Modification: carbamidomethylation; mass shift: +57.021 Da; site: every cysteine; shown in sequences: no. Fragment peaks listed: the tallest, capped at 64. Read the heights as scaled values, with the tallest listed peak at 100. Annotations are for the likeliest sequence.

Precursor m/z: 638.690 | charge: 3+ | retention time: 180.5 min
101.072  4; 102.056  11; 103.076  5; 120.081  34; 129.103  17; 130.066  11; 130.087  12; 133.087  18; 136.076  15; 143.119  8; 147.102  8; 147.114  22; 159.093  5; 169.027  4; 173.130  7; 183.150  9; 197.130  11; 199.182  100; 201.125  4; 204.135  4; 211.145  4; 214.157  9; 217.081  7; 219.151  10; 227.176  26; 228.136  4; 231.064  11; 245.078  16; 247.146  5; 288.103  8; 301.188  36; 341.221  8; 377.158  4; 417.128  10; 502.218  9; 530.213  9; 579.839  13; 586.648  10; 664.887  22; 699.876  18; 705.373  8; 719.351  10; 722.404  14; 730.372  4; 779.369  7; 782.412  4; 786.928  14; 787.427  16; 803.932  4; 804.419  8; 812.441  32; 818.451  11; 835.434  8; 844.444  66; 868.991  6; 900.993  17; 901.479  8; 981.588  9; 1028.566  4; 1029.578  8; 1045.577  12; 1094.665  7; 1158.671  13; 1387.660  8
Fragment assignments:
147.114	y1 +K
204.135	y2 +G
301.188	y3 +P
705.373	y6 +RTM[Oxidation]
818.451	y7 +I
1045.577	y9 +NL
1158.671	y10 +L
579.839	y10++
664.887	y12++ +GL
722.404	y13++ +D
786.928	y14++ +E
844.444	y15++ +D
900.993	y16++ +I
227.176	b2 +II
129.103	y1-H2O
130.087	y1-NH3
981.588	y9-CH4SO
1028.566	y9-NH3
1094.665	y10-CH4SO
812.441	y15-CH4SO++
835.434	y15-H2O++
199.182	a2
217.081	DE-CO internal
228.136	LN internal
245.078	DE internal
341.221	LLN internal
417.128	DEDG internal
102.056	E immonium
787.427	y14++ M+1
Putative peptide: IIDEDGLLNLIRTM[Oxidation]PGK
ID confidence: very high
PTMs: oxidation on M14
Cleavages seen: 12 of 16
From protein: Replication factor C subunit 1 (RFC1, P35251)
Location: 469-485

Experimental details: Sample origin: Homo sapiens. The sample: method: Q Exactive, LC-MS/MS. Digestion: trypsin. Peptide fragmentation: HCD.